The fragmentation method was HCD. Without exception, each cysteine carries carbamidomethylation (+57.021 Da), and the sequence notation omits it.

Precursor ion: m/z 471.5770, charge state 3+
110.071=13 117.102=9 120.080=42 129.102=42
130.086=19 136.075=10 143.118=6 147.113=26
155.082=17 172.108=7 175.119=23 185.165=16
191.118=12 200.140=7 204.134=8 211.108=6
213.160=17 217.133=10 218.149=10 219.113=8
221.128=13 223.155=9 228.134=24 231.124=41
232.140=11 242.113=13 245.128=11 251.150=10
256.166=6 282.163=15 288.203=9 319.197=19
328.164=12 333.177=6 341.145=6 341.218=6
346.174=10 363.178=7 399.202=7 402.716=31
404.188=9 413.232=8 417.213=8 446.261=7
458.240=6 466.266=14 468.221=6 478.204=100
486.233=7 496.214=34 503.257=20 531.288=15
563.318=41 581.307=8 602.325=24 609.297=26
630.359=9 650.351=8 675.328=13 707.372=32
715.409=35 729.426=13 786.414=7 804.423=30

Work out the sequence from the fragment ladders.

Given a precursor m/z of 471.5770 and a charge of 3+, the neutral mass equals 1411.709 Da.

y ions, from the C-terminus, starting at water plus a proton (19.018):
y1 147.113: +128.095 = K
y2 218.149: +71.036 = A
y3 319.197: +101.048 = T
y4 466.266: +147.069 = F
y5 563.318: +97.052 = P
y6 650.351: +87.033 = S
y7 707.372: +57.021 = G
y8 804.423: +97.051 = P
Whole peptide (MH+) minus the last y ion: 608.29 = an unread stretch

Reading from the N-terminal end, the b series starts at a proton (1.007):
b 496.214: +495.207 = an unread stretch
b 609.297: +113.083 = L/I

From these steps alone: (495.207 Da)LPGSPFTAK. Mass does not tell L from I, so L stands for either.

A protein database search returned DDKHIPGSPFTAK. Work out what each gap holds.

DDKH accounts for the 495.207 gap (calc. 495.208).
The peptide's calculated mass is 1411.710 Da.

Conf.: 0.99
Peak labels: y(1) (147.113) | y(2) (218.149) | y(3) (319.197) | y(4) (466.266) | y(5) (563.318) | y(5)^2 (282.163) | y(6) (650.351) | y(7) (707.372) | y(8) (804.423) | y(8)^2 (402.716) | b(4) (496.214) | b(5) (609.297) | y(1)-18 (129.102) | y(1)-17 (130.086) | y(2)-18 (200.140) | y(8)-18 (786.414) | b(3)-18 (341.145) | b(4)-18 (478.204) | a(4) (468.221) | a(5) (581.307) | internal PG (155.082) | internal PF-28 (217.133) | internal HI-28 (223.155) | internal PGS (242.113) | internal PF (245.128) | internal HI (251.150) | internal PFT-18 (328.164) | internal PFT (346.174) | internal PFTA (417.213) | internal PGSPF (486.233) | Imm-H (110.071) | Imm-F (120.080)